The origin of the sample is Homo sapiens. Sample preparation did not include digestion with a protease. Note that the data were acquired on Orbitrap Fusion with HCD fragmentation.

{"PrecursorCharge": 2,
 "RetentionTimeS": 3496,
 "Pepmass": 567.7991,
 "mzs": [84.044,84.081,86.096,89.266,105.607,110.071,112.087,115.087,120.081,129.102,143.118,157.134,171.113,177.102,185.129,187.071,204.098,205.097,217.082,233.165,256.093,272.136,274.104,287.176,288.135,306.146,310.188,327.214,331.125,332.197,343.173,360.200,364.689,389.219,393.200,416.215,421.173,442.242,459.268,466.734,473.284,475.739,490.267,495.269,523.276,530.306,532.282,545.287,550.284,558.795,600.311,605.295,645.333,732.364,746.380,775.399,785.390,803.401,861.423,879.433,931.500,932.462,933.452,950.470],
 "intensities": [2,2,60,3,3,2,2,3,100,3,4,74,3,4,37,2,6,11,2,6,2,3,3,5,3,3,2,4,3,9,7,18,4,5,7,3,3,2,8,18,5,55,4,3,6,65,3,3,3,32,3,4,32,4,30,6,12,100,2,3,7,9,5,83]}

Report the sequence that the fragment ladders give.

At charge 2+, a precursor m/z of 567.7991 gives a neutral mass of 1133.584 Da.

y ladder, starting at 19.018 for water plus a proton, read from the C-terminus:
y2 204.098: +185.080 = a gap (could be A + N, or G + Q, in either order)
y3 360.200: +156.102 = R
y4 473.284: +113.084 = L/I
y5 530.306: +57.022 = G
y6 645.333: +115.027 = D
y7 746.380: +101.047 = T
y8 803.401: +57.021 = G
y9 950.470: +147.069 = F
The gap from the last y ion to the whole peptide (MH+) is 184.12, which corresponds to a gap (could be A + L/I, in either order)

Stepping through the b ions from the N-terminus, beginning from a proton (1.007):
b2 185.129: +184.122 = a gap (could be A + L/I, in either order)
b3 332.197: +147.068 = F
b4 389.219: +57.022 = G
b5 490.267: +101.048 = T
b6 605.295: +115.028 = D
b8 775.399: +170.104 = a gap (could be A + V, or G + L/I, in either order)
b9 931.500: +156.101 = R
Mass difference, last b ion to MH+ minus H2O: 185.08 = a gap (could be A + N, or G + Q, in either order)

Reading, N- to C-terminus: <gap 184.122>FGTDGLR<gap 185.080> (unresolved stretches are given as masses). Each L may be isoleucine.

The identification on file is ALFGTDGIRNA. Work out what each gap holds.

AL weighs 184.121, for the gap of 184.122.
NA weighs 185.080, for the gap of 185.080.
The whole peptide comes to 1133.583 Da, against 1133.584 measured.

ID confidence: near certain
Identified fragments: immonium F 120.081, y8 803.401, y9 950.470, a2 157.134, y5 530.306, immonium L/I 86.096, y9 2+ 475.739, b2 185.129, prec-H2O 2+ 558.795, y6 645.333, y7 746.380, y9-H2O 2+ 466.734, y3 360.200, y8-H2O 785.390, internal-FG 205.097, y9-H2O 932.462, b3 332.197, b9 931.500, y3-NH3 343.173, y8-H2O 2+ 393.200, y2 204.098, b8 775.399, b10 2+ 523.276, y9-NH3 933.452, b4 389.219, y4 473.284, internal-FG-CO 177.102, b5 490.267, y7-H2O 2+ 364.689, b6 605.295, internal-GIR 327.214, internal-GI-CO 143.118, internal-FGTD 421.173, internal-FGT 306.146, y10 2+ 532.282, internal-GTDG 331.125, internal-GTD 274.104, internal-GI 171.113, internal-FGT-H2O 288.135, immonium R-NH3 112.087, internal-GTD-H2O 256.093, internal-DGIR 442.242, y2-NH3 187.071, internal-TD 217.082